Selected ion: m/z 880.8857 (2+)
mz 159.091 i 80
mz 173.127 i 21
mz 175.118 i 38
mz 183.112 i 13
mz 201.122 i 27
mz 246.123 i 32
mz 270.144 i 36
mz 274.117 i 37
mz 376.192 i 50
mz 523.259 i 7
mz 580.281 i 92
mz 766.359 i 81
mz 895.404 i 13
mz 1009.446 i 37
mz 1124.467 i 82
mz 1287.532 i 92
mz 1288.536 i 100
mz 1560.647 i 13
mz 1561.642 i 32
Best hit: VTSWYDNEWGFSNR, confident, 99%
Formula: C80H105N21O25; Mass error: -1.2 ppm
Assignments: 159.091: Imm-W | 173.127: a2 | 175.118: y1 | 183.112: b2-H2O | 201.122: b2 | 246.123: int. SW-CO | 270.144: b3-H2O | 274.117: int. SW | 376.192: y3 | 523.259: y4 | 580.281: y5 | 766.359: y6 | 895.404: y7 | 1009.446: y8 | 1124.467: y9 | 1287.532: y10 | 1288.536: y10 isotope | 1560.647: y12

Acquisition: The digesting enzyme was trypsin. What were the spectra measured on? Q Exactive.